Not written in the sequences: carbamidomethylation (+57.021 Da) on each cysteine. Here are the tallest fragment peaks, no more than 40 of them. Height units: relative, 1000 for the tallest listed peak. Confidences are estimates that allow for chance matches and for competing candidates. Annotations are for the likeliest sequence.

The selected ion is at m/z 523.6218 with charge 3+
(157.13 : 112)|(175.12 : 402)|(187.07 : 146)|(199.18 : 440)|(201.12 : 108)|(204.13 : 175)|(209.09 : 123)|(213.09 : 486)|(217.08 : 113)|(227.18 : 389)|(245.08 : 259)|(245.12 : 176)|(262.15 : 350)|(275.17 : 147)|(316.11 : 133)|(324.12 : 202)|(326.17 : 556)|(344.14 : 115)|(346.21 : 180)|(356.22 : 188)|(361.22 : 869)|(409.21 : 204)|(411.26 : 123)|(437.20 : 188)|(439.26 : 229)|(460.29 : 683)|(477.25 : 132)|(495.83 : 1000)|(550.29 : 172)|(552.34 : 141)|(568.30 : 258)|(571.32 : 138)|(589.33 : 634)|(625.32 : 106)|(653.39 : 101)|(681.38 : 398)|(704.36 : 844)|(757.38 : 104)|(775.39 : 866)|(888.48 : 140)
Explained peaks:
| m/z | ion |
|---|---|
| 175.12 | y1 |
| 187.07 | internal AD |
| 199.18 | a2 |
| 213.09 | internal PD |
| 217.08 | internal DE-CO |
| 227.18 | b2 |
| 245.08 | internal DE |
| 245.12 | y2-NH3 |
| 262.15 | y2 |
| 316.11 | internal ADE |
| 326.17 | internal PDL |
| 344.14 | internal DEV |
| 356.22 | b3 |
| 361.22 | y3 |
| 439.26 | internal PDLL |
| 460.29 | y4 |
| 550.29 | b5-H2O |
| 568.30 | b5 |
| 571.32 | y5-H2O |
| 589.33 | y5 |
| 625.32 | internal PDLLAD |
| 653.39 | a6 |
| 681.38 | b6 |
| 704.36 | y6 |
| 757.38 | y7-H2O |
| 775.39 | y7 |
| 888.48 | y8 |
Sequence: LLEPDLLADEVVSR
How sure: 0.99
Could also be: none found
Mods: none | Chemical formula: C69H117N17O24 | Calculated mass: 1567.8457 Da | Precursor mass error: -1.4 ppm | Bonds covered: 11 of 13 | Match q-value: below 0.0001 | Protein match: Phospholipase/carboxylesterase family protein (SPO2126, Q5LRK1) | Observed mass: 1567.844 Da | Stretches of unproven order: P4-D5

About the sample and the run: Species listed for the study: Alteromonas macleodii and Ruegeria pomeroyi DSS-3. Experimental condition: strain: DSS-3; material: cells; medium: acetate. The protease used was trypsin. The experiment used Orbitrap Fusion as its mass spectrometer.